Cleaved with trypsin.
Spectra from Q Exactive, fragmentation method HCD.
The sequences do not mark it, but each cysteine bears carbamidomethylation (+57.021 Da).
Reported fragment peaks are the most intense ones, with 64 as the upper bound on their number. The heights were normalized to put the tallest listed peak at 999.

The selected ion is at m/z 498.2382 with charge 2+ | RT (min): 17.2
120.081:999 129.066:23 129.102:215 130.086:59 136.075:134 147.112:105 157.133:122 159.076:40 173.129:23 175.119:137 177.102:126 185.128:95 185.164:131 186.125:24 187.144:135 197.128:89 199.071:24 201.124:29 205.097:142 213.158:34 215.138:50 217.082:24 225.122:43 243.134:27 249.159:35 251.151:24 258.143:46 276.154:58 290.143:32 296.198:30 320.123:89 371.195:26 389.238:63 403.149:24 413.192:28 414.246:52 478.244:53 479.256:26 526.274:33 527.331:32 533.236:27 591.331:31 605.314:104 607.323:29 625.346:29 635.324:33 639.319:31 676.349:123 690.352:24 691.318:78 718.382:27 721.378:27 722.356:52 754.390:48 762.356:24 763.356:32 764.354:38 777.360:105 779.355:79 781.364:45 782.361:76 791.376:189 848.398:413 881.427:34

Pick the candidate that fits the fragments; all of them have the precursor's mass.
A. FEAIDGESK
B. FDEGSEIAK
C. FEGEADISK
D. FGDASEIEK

Select D (FGDASEIEK). b and y ions matched to peaks: 2 for A, 2 for B, 2 for C and 9 for D.

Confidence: 0.99
Labelled peaks:
| m/z | ion |
|---|---|
| 120.081 | immonium F |
| 129.102 | y1-18 |
| 130.086 | y1-17 |
| 147.112 | y1 |
| 159.076 | int. AS |
| 177.102 | a2 |
| 199.071 | int. SE-18 |
| 205.097 | b2 |
| 215.138 | int. EI-28 |
| 217.082 | int. SE |
| 225.122 | int. EI-18 |
| 243.134 | int. EI |
| 258.143 | y2-18 |
| 276.154 | y2 |
| 320.123 | b3 |
| 389.238 | y3 |
| 605.314 | y5 |
| 676.349 | y6 |
| 791.376 | y7 |
| 848.398 | y8 |